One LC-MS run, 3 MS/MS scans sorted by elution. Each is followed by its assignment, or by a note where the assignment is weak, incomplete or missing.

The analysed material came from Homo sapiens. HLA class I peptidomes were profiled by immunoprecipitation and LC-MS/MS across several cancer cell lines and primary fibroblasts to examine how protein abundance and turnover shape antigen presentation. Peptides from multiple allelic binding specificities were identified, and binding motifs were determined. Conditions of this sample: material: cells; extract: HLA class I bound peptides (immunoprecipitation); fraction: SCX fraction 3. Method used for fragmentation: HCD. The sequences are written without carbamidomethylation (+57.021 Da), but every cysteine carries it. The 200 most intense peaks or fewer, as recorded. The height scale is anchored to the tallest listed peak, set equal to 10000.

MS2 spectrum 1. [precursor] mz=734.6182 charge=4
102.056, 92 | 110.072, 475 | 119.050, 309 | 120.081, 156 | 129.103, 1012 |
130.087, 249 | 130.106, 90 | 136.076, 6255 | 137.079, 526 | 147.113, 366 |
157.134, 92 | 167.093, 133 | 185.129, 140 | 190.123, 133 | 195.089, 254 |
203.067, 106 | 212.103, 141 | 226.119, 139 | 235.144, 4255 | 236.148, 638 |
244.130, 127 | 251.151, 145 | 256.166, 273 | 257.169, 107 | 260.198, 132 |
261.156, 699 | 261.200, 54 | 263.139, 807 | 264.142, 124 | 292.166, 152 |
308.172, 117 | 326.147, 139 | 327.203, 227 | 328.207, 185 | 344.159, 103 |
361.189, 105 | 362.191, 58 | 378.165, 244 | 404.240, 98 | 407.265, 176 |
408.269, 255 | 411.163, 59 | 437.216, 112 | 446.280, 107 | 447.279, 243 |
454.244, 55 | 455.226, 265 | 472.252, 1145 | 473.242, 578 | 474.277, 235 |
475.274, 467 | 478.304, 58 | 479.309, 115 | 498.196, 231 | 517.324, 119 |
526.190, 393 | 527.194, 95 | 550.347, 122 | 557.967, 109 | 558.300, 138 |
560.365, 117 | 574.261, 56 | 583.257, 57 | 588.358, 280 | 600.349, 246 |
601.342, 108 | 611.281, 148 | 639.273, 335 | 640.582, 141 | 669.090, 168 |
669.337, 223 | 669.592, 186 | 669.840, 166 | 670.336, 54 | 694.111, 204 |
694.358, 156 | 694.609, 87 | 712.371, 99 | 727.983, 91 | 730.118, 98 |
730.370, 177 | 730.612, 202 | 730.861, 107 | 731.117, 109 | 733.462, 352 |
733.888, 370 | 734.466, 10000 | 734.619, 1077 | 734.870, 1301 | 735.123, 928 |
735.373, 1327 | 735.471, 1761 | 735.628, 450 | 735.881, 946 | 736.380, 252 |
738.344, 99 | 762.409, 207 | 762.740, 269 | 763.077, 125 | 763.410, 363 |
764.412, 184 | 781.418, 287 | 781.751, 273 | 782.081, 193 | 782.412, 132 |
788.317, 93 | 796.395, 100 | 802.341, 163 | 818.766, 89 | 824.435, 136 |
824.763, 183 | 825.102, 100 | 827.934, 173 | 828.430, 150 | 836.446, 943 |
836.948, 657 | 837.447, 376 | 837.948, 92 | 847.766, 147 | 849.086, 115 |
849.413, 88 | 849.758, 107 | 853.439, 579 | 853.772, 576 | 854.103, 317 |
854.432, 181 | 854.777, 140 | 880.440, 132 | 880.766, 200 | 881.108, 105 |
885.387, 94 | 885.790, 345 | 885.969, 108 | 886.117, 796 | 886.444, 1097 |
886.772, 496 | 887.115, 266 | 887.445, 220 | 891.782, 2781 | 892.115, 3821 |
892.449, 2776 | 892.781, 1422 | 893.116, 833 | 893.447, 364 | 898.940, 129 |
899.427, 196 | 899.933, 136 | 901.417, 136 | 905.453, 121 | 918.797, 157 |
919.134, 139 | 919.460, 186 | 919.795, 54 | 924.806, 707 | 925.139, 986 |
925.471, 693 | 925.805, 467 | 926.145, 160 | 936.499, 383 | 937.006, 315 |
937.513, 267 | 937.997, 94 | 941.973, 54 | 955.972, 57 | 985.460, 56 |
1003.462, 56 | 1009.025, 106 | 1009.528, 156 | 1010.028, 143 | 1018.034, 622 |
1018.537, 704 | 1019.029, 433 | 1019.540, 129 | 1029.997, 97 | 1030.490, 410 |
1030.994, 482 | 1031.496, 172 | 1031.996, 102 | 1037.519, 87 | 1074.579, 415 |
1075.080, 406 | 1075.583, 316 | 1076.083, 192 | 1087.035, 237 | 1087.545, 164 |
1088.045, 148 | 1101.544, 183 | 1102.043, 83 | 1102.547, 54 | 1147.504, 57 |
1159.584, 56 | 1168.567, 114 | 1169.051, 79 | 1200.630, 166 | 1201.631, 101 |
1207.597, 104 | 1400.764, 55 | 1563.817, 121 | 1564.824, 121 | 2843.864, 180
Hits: {"YVDSEGHLYTVPIREQGN(deam)IYKPNNK": "low, 55%", "YVDSEGHLYTVPIREQ(deam)GNIYKPNNK": "low, 45%"}
Fragment annotation under the best match:
136.08  imm(Y)
235.14  a2+
892.12  y23+++ 13C
891.78  y23+++
892.45  y23+++ 13C2
892.78  y23+++ 13C3
735.37  parent++++ 13C3
734.87  parent++++ 13C
472.25  y4+
734.62  parent++++
129.10  y1-H2O+
925.14  y24+++ 13C
836.45  y14++
735.12  parent++++ 13C2
263.14  b2+
924.81  y24+++
1018.54  y17++ 13C
261.16  y2+
925.47  y24+++ 13C2
836.95  y14++ 13C
236.15  a2+ 13C
1018.03  y17++
853.44  y22+++
853.77  y22+++ 13C
137.08  imm(Y) 13C
1030.99  b18++ 13C
110.07  imm(H)
925.81  y24+++ 13C3
1074.58  y18++
1030.49  b18++
1075.08  y18++ 13C
936.50  y16++
837.45  y14++ 13C2
147.11  y1+
763.41  y6+
854.10  y22+++ 13C2
1075.58  y18++ 13C2
937.01  y16++ 13C
781.42  y20+++
781.75  y20+++ 13C
762.74  y19+++ 13C
937.51  y16++ 13C2
455.23  y4-NH3+
195.09  int GH
130.09  y1-NH3+
600.35  y5+
378.17  b3+
1087.04  b19++
669.34  y23++++ 13C
762.41  y19+++
782.08  y20+++ 13C2
1076.08  y18++ 13C3
669.59  y23++++ 13C2
764.41  y6+ 13C
824.76  y21+++ 13C
854.43  y22+++ 13C3
730.37  parent-NH3++++
827.93  y14-NH3++
1031.50  b18++ 13C2
669.09  y23++++
669.84  y23++++ 13C3
1087.55  b19++ 13C
1009.53  y17-NH3++
292.17  y5-NH3++
828.43  y14-NH3++ 13C
1088.05  b19++ 13C2
251.15  int HL
1010.03  y17-NH3++ 13C
212.10  int PN
326.15  int PNN
558.30  y14+++ 13C
824.44  y21+++
167.09  int GH-CO
782.41  y20+++ 13C3
880.44  b15++
244.13  y2-NH3+
763.08  y19+++ 13C2
264.14  b2+ 13C
308.17  int GHL
1168.57  b20++
437.22  int EGHL
557.97  y14+++
1009.03  y17-H2O++
203.07  int DS
1032.00  b18++ 13C3
825.10  y21+++ 13C2
730.12  parent-H2O++++
788.32  b7+
837.95  y14++ 13C3
102.06  imm(E)
130.11  y1-H2O+ 13C
411.16  int SEGH
583.26  b10++
1147.50  b10-H2O+
574.26  b10-H2O++
1159.58  y10-NH3+
454.24  y4-H2O+

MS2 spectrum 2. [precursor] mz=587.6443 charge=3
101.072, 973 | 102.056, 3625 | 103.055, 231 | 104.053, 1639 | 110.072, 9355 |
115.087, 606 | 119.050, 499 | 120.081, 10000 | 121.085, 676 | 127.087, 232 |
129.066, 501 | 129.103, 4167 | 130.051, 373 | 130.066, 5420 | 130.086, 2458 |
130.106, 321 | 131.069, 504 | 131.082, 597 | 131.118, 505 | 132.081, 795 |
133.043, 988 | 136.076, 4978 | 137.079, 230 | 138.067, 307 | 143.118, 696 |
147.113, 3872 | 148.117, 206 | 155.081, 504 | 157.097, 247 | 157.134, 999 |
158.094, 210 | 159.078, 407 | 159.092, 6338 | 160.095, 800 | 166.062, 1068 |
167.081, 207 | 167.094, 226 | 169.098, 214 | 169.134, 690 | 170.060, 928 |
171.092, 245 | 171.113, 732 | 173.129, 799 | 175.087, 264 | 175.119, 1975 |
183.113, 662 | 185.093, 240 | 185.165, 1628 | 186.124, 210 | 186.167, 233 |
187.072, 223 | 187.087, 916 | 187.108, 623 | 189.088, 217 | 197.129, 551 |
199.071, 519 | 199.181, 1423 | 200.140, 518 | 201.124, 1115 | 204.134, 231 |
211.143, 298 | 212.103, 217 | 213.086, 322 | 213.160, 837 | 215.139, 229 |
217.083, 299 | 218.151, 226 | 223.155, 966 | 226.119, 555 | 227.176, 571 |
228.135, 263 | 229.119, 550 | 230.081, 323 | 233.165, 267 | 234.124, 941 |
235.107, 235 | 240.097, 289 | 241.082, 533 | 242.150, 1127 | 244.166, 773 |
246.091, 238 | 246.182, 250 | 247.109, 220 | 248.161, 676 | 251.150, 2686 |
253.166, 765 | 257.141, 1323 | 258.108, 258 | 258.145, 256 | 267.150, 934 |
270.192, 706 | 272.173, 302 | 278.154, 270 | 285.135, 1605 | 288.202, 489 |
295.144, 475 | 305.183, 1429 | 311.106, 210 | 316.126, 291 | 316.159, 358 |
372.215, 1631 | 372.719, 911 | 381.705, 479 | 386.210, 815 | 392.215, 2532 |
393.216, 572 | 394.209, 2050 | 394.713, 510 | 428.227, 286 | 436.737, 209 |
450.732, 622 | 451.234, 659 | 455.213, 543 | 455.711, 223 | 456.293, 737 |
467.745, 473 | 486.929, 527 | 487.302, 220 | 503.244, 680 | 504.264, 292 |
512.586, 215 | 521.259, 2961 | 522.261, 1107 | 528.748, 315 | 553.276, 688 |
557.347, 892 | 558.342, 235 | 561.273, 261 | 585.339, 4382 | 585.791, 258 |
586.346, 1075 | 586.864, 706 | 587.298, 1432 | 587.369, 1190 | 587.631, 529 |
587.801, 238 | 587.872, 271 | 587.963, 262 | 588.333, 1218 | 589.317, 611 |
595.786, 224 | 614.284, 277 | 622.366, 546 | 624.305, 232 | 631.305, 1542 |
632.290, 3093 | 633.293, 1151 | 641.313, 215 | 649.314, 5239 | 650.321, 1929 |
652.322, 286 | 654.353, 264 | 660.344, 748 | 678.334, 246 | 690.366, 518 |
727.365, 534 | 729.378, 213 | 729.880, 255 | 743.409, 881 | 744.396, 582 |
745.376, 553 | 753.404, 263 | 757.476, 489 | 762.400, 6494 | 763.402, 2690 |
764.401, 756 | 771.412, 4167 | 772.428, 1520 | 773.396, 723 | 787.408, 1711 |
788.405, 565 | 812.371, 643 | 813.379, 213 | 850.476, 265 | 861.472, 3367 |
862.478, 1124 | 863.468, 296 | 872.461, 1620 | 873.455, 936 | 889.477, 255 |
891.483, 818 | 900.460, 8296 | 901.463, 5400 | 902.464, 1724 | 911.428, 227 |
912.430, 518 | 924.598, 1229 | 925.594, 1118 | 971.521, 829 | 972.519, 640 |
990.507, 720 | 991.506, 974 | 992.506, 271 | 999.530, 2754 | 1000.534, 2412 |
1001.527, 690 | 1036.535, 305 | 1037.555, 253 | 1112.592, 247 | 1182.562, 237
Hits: {"LRVSEWEVIQESGTK": "high, 99%"}
Formula: C77H125N21O26 | Mass error: +0.3 ppm
Fragment annotation:
900.46  b7+
762.40  y7+
159.09  imm(W)
901.46  b7+ 13C
649.31  y6+
585.34  b5+
129.10  y1-H2O+
771.41  b6+
147.11  y1+
102.06  imm(E)
861.47  y8+
632.29  y6-NH3+
521.26  y5+
999.53  b8+
763.40  y7+ 13C
392.22  y4+
130.09  y1-NH3+
1000.53  b8+ 13C
650.32  y6+ 13C
902.46  b7+ 13C2
185.17  int VI-CO
872.46  a7+
631.31  y6-H2O+
305.18  y3+
633.29  y6-NH3+ 13C
242.15  int IQ
862.48  y8+ 13C
201.12  int EV-CO
522.26  y5+ 13C
586.35  b5+ 13C
101.07  imm(Q)
213.16  int VI
386.21  b6++
160.10  imm(W) 13C
253.17  b2-NH3+
764.40  y7+ 13C2
456.29  b4+
990.51  y9+
270.19  b2+
503.24  y5-H2O+
248.16  y2+
451.23  b7++ 13C
187.11  int VS
450.73  b7++
131.08  int GT-CO
744.40  y7-H2O+
393.22  y4+ 13C
745.38  y7-NH3+
229.12  int EV
199.07  int SE-H2O
381.71  y7++
159.08  int GT
316.16  y6-H2O++
217.08  int SE
240.10  int QE-H2O
753.40  b6-H2O+
258.11  int QE
186.17  int VI-CO 13C
127.09  b2-NH3++
189.09  int SE-CO
169.10  int VS-H2O
148.12  y1+ 13C

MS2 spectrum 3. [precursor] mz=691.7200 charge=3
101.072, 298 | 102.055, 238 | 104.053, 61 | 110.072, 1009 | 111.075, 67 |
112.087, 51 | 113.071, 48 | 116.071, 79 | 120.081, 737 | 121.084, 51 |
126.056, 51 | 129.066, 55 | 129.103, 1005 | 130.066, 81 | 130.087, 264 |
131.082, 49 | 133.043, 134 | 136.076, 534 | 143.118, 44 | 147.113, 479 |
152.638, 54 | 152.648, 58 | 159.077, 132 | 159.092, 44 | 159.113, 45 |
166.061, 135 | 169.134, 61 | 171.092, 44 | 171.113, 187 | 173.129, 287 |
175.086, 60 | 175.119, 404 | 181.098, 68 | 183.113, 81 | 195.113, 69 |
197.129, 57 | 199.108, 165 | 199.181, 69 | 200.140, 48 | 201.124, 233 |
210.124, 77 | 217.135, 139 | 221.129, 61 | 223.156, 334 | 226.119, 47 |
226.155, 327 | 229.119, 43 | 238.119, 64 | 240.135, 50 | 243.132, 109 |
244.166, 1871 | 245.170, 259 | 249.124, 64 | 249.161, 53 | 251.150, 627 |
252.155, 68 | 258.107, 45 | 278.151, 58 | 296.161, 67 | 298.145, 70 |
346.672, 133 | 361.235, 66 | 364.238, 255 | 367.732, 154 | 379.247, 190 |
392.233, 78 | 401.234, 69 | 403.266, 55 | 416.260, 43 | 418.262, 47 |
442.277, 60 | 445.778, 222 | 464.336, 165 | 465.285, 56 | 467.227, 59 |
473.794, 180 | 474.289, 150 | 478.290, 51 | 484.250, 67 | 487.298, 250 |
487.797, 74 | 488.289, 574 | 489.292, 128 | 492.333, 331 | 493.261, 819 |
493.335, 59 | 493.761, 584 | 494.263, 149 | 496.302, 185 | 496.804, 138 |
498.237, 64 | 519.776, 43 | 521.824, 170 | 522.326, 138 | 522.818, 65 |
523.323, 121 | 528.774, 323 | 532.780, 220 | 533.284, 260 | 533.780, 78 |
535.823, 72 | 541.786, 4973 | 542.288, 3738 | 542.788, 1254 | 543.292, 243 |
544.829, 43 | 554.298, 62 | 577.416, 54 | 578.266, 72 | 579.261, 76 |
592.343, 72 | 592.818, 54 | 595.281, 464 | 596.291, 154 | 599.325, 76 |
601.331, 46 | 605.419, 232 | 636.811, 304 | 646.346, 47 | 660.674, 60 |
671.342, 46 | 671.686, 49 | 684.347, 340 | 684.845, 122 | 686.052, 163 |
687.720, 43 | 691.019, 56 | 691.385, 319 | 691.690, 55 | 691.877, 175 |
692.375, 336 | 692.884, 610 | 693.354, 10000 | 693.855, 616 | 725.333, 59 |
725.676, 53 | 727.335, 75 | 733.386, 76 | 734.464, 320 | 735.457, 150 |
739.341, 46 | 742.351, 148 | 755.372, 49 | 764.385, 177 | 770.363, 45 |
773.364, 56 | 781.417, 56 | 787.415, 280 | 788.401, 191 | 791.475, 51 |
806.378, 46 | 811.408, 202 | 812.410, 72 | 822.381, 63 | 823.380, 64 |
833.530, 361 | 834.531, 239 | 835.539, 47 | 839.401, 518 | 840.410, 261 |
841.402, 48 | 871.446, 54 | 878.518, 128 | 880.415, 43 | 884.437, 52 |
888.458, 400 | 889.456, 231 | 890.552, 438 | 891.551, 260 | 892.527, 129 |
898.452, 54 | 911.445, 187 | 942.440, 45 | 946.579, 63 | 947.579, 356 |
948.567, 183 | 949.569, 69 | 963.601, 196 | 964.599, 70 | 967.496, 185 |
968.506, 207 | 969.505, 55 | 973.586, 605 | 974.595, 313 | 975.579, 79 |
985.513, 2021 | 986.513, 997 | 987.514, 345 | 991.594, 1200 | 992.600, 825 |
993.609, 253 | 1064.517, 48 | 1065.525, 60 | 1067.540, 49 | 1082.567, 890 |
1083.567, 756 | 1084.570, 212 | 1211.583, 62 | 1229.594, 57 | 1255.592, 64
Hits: {"KLHIIEVGTPPTGNQPFPK": "high, 99%"}
Formula: C96H153N25O26 | Mass error: -1.8 ppm
Fragment annotation:
541.79  y10++
542.29  y10++ 13C
985.51  y9+
244.17  y2+
542.79  y10++ 13C2
991.59  b9+
110.07  imm(H)
129.10  y1-H2O+
986.51  y9+ 13C
1082.57  y10+
992.60  b9+ 13C
493.26  y9++
1083.57  y10+ 13C
120.08  imm(F)
251.15  int LH
973.59  b9-H2O+
493.76  y9++ 13C
488.29  y4+
147.11  y1+
595.28  int PPTGNQ
890.55  b8+
888.46  y8+
833.53  b7+
987.51  y9+ 13C2
223.16  int LH-CO
492.33  b4+
226.16  y2-H2O+
734.46  b6+
974.60  b9-H2O+ 13C
101.07  imm(Q)
787.42  y7+
130.09  y1-NH3+
533.28  y10-H2O++ 13C
891.55  b8+ 13C
245.17  y2+ 13C
364.24  int LHI
993.61  b9+ 13C2
487.30  b9-H2O++
543.29  y10++ 13C3
834.53  b7+ 13C
102.06  imm(E)
201.12  int EV-CO
605.42  b5+
889.46  y8+ 13C
445.78  b8++
532.78  y10-H2O++
1084.57  y10+ 13C2
968.51  y9-H2O+ 13C
963.60  a9+
379.25  b3+
171.11  int TP-CO
967.50  y9-H2O+
496.30  b9++
199.11  int TP
464.34  a4+
686.05  parent-NH3+++
367.73  b6++
494.26  y9++ 13C2
496.80  b9++ 13C
159.08  int GT
489.29  y4+ 13C
599.33  y5-NH3+
487.80  b9-H2O++ 13C
535.82  b10-H2O++
964.60  a9+ 13C
195.11  int PP
181.10  int TP-H2O
252.16  int LH 13C
111.08  imm(H) 13C
484.25  y9-H2O++
296.16  int TPP
361.24  b3-H2O+
1065.53  y10-NH3+
493.34  b4+ 13C
467.23  int PPTGN
278.15  int TPP-H2O
969.51  y9-H2O+ 13C2
871.45  y8-NH3+
577.42  a5+
121.08  imm(F) 13C
131.08  int GT-CO
835.54  b7+ 13C2
226.12  int QP
229.12  int EV
544.83  b10++